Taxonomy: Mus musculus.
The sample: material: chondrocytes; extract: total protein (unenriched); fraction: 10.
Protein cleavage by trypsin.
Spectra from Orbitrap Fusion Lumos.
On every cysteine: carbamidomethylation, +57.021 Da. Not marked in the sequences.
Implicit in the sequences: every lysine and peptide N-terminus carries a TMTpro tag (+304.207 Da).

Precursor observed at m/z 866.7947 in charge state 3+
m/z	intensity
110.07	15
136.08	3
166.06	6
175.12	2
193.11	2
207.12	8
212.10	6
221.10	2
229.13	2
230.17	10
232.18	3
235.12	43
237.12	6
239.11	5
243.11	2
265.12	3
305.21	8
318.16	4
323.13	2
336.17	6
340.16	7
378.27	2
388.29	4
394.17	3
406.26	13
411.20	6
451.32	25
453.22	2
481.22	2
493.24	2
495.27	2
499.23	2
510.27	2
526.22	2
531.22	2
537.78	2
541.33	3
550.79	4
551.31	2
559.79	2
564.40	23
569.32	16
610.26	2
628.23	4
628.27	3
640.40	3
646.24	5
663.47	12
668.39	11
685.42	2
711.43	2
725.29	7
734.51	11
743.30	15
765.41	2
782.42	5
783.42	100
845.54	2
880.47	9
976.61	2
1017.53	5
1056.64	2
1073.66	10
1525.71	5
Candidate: TYVDPHTYEDPNQAVLK (secure, 99%)
Modifications: only the fixed ones
Monoisotopic mass: 2597.3623 Da
Precursor error: +0.0 ppm
Matched intensity: 86%
Cleavages seen: 13 of 16
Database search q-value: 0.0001
Precursor neutral mass: 2597.362 Da
Assigned peaks: 451.32 [y1 +K] | 564.40 [y2 +L] | 663.47 [y3 +V] | 734.51 [y4 +A] | 976.61 [y6 +NQ] | 1073.66 [y7 +P] | 406.26 [b1 +T] | 569.32 [b2 +Y] | 668.39 [b3 +V] | 783.42 [b4 +D] | 880.47 [b5 +P] | 1017.53 [b6 +H] | 559.79 [b7(2+) +T] | 1525.71 [b10 +YED] | 845.54 [y5-NH3] | 1056.64 [y7-NH3] | 782.42 [y11-H2O(2+)] | 551.31 [b2-H2O] | 765.41 [b4-H2O] | 550.79 [b7-H2O(2+)] | 378.27 [a1] | 541.33 [a2] | 640.40 [a3] | 207.12 [internal PH-CO] | 212.10 [internal PN] | 221.10 [internal HT-H2O] | 235.12 [internal PH] | 237.12 [internal TY-CO] | 239.11 [internal HT] | 243.11 [internal NQ] | 265.12 [internal TY] | 318.16 [internal PHT-H2O] | 336.17 [internal PHT] | 340.16 [internal PNQ] | 411.20 [internal PNQA] | 499.23 [internal PHTY] | 510.27 [internal PNQAV] | 531.22 [internal HTYE] | 628.27 [internal PHTYE] | 743.30 [internal PHTYED] | 110.07 [imm H] | 136.08 [imm Y] | 305.21 [tag ion]